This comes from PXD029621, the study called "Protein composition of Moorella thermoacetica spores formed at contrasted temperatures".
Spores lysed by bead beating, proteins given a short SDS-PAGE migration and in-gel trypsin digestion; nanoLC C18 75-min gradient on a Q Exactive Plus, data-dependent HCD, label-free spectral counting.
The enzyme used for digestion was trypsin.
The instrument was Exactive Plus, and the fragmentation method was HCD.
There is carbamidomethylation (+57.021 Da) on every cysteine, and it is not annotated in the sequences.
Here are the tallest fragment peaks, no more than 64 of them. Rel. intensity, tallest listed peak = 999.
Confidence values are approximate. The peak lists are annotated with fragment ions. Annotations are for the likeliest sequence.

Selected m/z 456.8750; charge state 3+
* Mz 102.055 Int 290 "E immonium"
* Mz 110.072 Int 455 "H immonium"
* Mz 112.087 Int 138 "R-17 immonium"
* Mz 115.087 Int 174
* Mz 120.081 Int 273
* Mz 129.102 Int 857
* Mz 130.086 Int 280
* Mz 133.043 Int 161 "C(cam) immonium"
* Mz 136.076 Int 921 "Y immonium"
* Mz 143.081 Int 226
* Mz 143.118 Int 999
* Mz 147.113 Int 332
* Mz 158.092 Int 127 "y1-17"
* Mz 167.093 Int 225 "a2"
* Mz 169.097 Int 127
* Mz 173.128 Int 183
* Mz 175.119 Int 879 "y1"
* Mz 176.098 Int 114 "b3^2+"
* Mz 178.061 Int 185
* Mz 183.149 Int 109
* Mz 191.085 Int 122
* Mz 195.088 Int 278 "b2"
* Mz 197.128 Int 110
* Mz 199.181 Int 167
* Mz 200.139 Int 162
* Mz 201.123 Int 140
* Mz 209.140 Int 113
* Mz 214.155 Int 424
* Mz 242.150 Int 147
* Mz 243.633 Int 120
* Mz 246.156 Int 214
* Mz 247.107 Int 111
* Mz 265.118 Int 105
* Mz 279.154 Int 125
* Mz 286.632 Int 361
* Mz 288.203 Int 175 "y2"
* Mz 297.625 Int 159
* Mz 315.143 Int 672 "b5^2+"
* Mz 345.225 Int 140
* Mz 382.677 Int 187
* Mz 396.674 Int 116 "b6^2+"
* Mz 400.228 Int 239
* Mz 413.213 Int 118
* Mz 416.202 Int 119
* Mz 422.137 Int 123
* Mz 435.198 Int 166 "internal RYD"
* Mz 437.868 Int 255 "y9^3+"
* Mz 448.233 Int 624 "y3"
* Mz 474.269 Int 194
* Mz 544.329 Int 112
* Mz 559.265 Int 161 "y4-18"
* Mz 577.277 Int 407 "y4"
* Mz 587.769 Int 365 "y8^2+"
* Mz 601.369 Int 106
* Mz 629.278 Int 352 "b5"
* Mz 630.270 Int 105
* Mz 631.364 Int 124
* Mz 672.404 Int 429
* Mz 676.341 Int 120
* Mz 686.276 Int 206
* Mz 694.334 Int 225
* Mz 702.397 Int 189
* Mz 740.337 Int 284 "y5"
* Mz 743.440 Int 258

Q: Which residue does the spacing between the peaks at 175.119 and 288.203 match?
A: Gap: 113.084 | Match: leucine or isoleucine (L/I) | Residue mass: 113.084

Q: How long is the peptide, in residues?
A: A total of 10 residues.

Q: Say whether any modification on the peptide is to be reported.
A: No modification to report.

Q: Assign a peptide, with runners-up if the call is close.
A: GHRYDYECLR
Conf.: secure, 99%